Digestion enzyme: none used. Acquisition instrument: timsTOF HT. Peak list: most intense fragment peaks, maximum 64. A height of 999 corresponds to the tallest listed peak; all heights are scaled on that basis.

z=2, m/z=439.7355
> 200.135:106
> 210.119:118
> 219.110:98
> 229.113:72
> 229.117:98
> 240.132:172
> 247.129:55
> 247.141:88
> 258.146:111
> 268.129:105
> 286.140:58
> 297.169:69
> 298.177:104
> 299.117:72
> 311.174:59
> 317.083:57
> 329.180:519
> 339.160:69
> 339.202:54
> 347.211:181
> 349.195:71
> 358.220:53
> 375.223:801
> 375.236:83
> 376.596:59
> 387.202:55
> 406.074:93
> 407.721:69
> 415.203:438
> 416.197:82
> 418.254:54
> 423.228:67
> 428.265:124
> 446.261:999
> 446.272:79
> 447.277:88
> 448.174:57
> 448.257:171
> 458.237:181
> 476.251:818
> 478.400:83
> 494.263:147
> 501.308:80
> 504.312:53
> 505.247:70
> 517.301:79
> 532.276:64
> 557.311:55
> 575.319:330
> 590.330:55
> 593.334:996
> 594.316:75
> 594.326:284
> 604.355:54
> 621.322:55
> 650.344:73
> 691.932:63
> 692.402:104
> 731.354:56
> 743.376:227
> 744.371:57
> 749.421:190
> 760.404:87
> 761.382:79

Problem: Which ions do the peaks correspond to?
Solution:
  247.129 y2
  375.223 y3
  446.261 y4
  593.334 y5
  297.169 y5^2
  692.402 y6
  749.421 y7
  286.140 b3
  761.382 b7
  229.117 y2-H2O
  575.319 y5-H2O
  268.129 b3-H2O
  415.203 b4-H2O
  743.376 b7-H2O
  258.146 a3
  329.180 int(AKE)
  476.251 int(FAKE)

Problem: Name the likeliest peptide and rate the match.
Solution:
* EGVFAKEV (0.99)

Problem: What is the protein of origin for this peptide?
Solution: Fatty acid synthase (Fasn, P19096), residues 668 to 675.

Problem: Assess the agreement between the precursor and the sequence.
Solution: m/z (calc) = 439.7345; error = +2.2 ppm.